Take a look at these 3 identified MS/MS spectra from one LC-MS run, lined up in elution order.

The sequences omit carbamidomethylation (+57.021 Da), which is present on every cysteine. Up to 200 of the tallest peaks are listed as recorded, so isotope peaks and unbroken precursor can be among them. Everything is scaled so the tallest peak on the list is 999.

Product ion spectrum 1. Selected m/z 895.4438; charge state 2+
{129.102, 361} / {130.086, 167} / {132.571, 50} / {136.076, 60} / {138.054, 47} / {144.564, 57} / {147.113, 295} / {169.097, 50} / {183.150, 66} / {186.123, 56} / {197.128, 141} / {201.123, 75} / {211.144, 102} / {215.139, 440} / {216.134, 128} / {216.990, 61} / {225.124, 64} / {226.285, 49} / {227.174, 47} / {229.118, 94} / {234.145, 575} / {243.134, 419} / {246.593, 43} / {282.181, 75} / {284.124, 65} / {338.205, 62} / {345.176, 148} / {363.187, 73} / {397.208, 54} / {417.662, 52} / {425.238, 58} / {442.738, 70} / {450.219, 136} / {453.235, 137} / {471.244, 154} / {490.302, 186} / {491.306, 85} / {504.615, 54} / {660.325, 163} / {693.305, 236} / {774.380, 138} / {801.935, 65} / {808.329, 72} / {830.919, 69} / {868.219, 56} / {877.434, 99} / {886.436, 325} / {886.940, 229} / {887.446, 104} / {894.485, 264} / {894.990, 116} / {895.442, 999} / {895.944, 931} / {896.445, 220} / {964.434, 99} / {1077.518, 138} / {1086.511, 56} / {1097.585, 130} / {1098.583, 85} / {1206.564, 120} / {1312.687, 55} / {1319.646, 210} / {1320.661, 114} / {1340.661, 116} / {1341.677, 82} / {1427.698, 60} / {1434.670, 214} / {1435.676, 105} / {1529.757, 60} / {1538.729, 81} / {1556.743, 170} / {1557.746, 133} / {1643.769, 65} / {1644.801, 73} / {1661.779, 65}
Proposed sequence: ELLDLELRDGGESESK
Confidence: 0.99
Labelled peaks: 147.113: y1 +K; 234.145: y2 +S; 363.187: y3 +E; 450.219: y4 +S; 693.305: y7 +GGE; 808.329: y8 +D; 964.434: y9 +R; 1077.518: y10 +L; 1206.564: y11 +E; 1319.646: y12 +L; 660.325: y12^2+; 1434.670: y13 +D; 774.380: y14^2+ +L; 830.919: y15^2+ +L; 243.134: b2 +EL; 471.244: b4 +LD; 1097.585: b9; 1340.661: b12 +GGE; 1427.698: b13 +S; 1556.743: b14 +E; 1643.769: b15 +S; 129.102: y1-H2O; 130.086: y1-NH3; 216.134: y2-H2O; 345.176: y3-H2O; 225.124: b2-H2O; 338.205: b3-H2O; 453.235: b4-H2O; 1538.729: b14-H2O; 215.139: a2; 886.436: precursor-H2O^2+; 895.442: precursor^2+; 201.123: internal LD-CO; 227.174: internal LL; 229.118: internal LD; 886.940: precursor-H2O^2+ M+1; 887.446: precursor-H2O^2+ M+2; 895.944: precursor^2+ M+1; 896.445: precursor^2+ M+2; 1098.583: b9 M+1; 1320.661: y12 M+1; 1435.676: y13 M+1; 1557.746: b14 M+1

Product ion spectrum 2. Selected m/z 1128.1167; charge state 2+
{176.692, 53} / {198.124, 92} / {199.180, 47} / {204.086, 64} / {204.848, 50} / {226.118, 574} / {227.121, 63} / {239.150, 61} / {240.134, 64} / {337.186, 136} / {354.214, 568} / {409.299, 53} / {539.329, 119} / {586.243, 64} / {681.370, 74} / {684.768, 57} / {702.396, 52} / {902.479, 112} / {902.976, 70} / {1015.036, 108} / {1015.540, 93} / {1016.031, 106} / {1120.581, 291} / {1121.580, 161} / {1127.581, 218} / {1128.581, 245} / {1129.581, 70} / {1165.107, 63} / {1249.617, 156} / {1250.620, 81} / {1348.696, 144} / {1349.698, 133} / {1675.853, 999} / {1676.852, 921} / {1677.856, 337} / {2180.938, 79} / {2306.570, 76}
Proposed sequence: LIPQKPMVVEPFSSYPPLGR
Confidence: 0.90
Labelled peaks: 539.329: y5; 702.396: y6 +Y; 1120.581: y10; 1249.617: y11 +E; 1348.696: y12 +V; 1675.853: y15 +PMV; 902.479: y16^2+ +K; 1015.036: y18^2+ +PQ; 199.180: a2; 198.124: internal PQ-CO; 226.118: internal PQ; 354.214: internal PQK; 227.121: internal PQ M+1; 902.976: y16^2+ M+1; 1015.540: y18^2+ M+1; 1121.580: y10 M+1; 1250.620: y11 M+1; 1349.698: y12 M+1; 1676.852: y15 M+1; 1677.856: y15 M+2

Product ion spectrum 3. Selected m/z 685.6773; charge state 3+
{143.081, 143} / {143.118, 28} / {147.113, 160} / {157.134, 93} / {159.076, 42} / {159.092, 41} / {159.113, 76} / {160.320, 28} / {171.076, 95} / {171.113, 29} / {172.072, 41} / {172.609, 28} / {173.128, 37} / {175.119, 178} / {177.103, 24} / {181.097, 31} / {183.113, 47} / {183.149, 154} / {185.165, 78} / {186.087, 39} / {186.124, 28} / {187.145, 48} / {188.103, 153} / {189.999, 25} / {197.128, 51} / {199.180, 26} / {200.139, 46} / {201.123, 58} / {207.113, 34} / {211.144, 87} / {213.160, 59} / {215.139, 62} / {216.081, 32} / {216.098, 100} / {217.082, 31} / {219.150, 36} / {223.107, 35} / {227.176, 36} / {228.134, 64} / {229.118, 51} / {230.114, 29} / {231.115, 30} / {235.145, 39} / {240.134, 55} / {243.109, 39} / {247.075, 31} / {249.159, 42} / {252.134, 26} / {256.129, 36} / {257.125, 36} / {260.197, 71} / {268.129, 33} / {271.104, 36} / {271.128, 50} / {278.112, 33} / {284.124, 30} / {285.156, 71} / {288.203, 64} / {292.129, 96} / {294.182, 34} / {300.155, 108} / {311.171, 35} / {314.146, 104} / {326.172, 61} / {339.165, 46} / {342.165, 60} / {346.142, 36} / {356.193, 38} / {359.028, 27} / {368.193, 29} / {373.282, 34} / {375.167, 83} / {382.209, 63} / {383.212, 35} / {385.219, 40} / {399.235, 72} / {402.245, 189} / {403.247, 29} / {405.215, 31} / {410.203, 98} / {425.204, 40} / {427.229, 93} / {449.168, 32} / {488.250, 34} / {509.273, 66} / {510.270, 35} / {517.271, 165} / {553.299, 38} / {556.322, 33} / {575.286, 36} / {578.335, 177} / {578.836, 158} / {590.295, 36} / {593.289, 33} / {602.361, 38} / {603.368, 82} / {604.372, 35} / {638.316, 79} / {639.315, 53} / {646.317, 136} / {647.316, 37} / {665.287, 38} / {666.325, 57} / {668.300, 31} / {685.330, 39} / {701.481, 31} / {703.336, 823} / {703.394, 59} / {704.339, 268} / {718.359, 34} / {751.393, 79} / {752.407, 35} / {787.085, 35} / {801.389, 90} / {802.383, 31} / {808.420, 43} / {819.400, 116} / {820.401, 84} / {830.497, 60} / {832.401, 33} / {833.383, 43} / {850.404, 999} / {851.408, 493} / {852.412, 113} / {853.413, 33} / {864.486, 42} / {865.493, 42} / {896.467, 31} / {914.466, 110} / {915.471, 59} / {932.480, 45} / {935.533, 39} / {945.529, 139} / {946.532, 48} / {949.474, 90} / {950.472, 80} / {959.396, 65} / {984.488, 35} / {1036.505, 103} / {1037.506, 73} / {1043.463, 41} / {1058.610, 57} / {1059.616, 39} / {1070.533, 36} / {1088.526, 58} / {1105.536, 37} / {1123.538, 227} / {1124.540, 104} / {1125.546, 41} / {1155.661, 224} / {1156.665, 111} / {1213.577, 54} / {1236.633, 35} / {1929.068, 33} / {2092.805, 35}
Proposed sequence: AANGIYQTLSSVFGEDNIR
Confidence: 0.99
Labelled peaks: 175.119: y1 +R; 288.203: y2 +I; 402.245: y3 +N; 517.271: y4 +D; 646.317: y5 +E; 703.336: y6 +G; 850.404: y7 +F; 949.474: y8 +V; 1036.505: y9 +S; 1123.538: y10 +S; 1236.633: y11 +L; 638.316: y17^3+; 143.081: b2 +AA; 257.125: b3 +N; 314.146: b4 +G; 427.229: b5 +I; 590.295: b6 +Y; 718.359: b7 +Q; 819.400: b8 +T; 932.480: b9 +L; 385.219: y3-NH3; 832.401: y7-H2O; 833.383: y7-NH3; 1105.536: y10-H2O; 410.203: b5-NH3; 801.389: b8-H2O; 914.466: b9-H2O; 399.235: a5; 143.118: internal GI-CO; 171.113: internal GI; 172.072: internal NG; 173.128: internal LS-CO; 183.113: internal LS-H2O; 186.087: internal AN; 187.145: internal TL-CO; 197.128: internal TL-H2O; 200.139: internal NI-CO; 201.123: internal LS; 215.139: internal TL; 228.134: internal NI; 230.114: internal QT; 243.109: internal ANG; 285.156: internal NGI; 292.129: internal YQ; 356.193: internal ANGI; 405.215: internal IYQ; 449.168: internal FGED; 403.247: y3 M+1; 647.316: y5 M+1; 704.339: y6 M+1; 820.401: b8 M+1; 851.408: y7 M+1; 852.412: y7 M+2; 853.413: y7 M+3; 915.471: b9-H2O M+1; 950.472: y8 M+1; 1037.506: y9 M+1; 1124.540: y10 M+1; 1125.546: y10 M+2
Probably co-isolated: NTPLDNLTELLK (2+), giving 147.113: y1; 216.098: b2; 260.197: y2; 373.282: y3; 603.368: y5; 830.497: y7; 945.529: y8; 1058.610: y9; 1155.661: y10

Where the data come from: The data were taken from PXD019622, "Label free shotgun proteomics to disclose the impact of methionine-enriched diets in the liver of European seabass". Sample origin: Dicentrarchus labrax. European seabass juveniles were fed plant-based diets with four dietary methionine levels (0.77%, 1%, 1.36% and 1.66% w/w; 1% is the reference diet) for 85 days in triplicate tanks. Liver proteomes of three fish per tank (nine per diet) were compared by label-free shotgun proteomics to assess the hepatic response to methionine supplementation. Experimental condition: material: liver; time: 85 days of feeding. Digestion enzyme: trypsin. Instrument: Q Exactive.